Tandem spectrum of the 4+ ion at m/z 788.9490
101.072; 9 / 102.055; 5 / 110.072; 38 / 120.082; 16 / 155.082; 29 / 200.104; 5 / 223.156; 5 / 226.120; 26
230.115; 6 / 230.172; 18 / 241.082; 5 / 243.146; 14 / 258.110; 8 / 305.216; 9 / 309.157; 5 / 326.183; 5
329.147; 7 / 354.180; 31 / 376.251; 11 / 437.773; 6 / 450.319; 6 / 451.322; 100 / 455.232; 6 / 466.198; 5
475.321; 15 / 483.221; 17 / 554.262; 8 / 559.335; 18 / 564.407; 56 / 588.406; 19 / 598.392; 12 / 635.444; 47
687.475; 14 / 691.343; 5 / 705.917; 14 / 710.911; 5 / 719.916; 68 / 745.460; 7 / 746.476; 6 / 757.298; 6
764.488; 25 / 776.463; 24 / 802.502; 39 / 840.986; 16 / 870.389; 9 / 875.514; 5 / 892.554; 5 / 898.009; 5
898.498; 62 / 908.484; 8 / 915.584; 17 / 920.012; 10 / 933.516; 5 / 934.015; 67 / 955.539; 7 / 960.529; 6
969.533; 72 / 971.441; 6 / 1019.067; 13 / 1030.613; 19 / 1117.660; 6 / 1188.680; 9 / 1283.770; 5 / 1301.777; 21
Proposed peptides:
  (tmtpro)-AVLVDLNGTLHIEDAAVPGAQEALK(tmtpro): probable
Molecular formula: C128[13C]14H236N32[15N]4O43
Calculated monoisotopic mass: 3151.7738 Da
Precursor mass error: -2.2 ppm
Bond coverage: 14 of 24
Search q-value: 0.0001
Protein match: Haloacid dehalogenase-like hydrolase domain-containing protein 2 (Hdhd2, Q3UGR5)
Observed mass: 3151.767 Da
Fragment ions:
101.072; 9 immonium Q / 102.055; 5 immonium E / 110.072; 38 immonium H / 120.082; 16 n/a / 155.082; 29 n/a / 200.104; 5 n/a / 223.156; 5 n/a / 226.120; 26 PGA internal
230.115; 6 n/a / 230.172; 18 n/a / 241.082; 5 n/a / 243.146; 14 n/a / 258.110; 8 DAA internal / 305.216; 9 whole tag / 309.157; 5 n/a / 326.183; 5 n/a
329.147; 7 AQE internal / 354.180; 31 PGAQ internal / 376.251; 11 b_1 / 437.773; 6 y_5-H2O++ / 450.319; 6 n/a / 451.322; 100 y_1 / 455.232; 6 n/a / 466.198; 5 n/a
475.321; 15 b_2 / 483.221; 17 PGAQE internal / 554.262; 8 PGAQEA internal / 559.335; 18 y_8++ / 564.407; 56 y_2 / 588.406; 19 b_3 / 598.392; 12 n/a / 635.444; 47 y_3
687.475; 14 b_4 / 691.343; 5 n/a / 705.917; 14 n/a / 710.911; 5 b_11-NH3++ / 719.916; 68 n/a / 745.460; 7 n/a / 746.476; 6 y_4-H2O / 757.298; 6 n/a
764.488; 25 y_4 / 776.463; 24 n/a / 802.502; 39 b_5 / 840.986; 16 n/a / 870.389; 9 n/a / 875.514; 5 y_5-NH3 / 892.554; 5 y_5 / 898.009; 5 b_14++
898.498; 62 n/a / 908.484; 8 n/a / 915.584; 17 b_6 / 920.012; 10 n/a / 933.516; 5 b_15++ / 934.015; 67 n/a / 955.539; 7 n/a / 960.529; 6 b_16-NH3++
969.533; 72 n/a / 971.441; 6 n/a / 1019.067; 13 n/a / 1030.613; 19 n/a / 1117.660; 6 y_8 / 1188.680; 9 n/a / 1283.770; 5 b_10-NH3 / 1301.777; 21 n/a

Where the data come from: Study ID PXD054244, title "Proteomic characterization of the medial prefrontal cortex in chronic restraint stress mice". Sample species: Mus musculus. Sample conditions: material: medial prefrontal cortex. Proteins were cut into peptides with trypsin. The experiment used Orbitrap Fusion Lumos as its mass spectrometer.